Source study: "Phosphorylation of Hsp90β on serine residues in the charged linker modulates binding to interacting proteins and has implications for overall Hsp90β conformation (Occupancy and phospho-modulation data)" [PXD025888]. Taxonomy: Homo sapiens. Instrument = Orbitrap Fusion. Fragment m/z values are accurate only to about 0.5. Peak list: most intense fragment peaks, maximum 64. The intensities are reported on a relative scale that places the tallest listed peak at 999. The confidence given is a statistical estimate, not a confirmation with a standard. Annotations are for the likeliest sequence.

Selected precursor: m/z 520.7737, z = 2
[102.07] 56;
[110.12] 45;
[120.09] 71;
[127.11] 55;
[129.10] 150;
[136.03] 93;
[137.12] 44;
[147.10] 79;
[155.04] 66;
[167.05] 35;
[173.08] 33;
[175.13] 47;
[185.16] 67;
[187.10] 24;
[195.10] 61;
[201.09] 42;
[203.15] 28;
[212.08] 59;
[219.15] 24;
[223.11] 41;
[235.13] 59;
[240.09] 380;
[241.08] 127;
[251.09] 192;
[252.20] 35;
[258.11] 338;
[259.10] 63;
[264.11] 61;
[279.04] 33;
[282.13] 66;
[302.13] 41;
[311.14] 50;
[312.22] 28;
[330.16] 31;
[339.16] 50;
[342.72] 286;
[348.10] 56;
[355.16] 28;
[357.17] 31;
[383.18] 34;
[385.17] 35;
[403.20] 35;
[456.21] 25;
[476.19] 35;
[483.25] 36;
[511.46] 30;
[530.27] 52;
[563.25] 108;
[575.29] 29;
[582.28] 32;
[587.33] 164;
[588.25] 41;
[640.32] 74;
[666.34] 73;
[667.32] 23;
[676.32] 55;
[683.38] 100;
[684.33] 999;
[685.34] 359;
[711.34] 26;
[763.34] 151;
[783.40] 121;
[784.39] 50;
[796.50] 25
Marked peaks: 185.16 y1, 282.13 y2, 383.18 y3, 530.27 y4, 587.33 y5, 684.33 y6, 342.72 y6++, 783.40 y7, 258.11 b2, 357.17 b3, 264.11 y2-H2O, 666.34 y6-H2O, 240.09 b2-H2O, 339.16 b3-H2O, 640.32 b6-H2O, 102.07 a1, 483.25 a5, 120.09 F immonium, 588.25 y5 isotope, 685.34 y6 isotope, 784.39 y7 isotope
Top hit: EQVPGFTPR(+10) (very high)
Formula: C40[13C]6H71N9[15N]4O14
Protein: C-1-tetrahydrofolate synthase, cytoplasmic (MTHFD1, P11586)
Protein positions: 29-37
Taxon: Homo sapiens
Observed mass: 1039.533 Da
Order not fixed by the main ion series: E1-Q2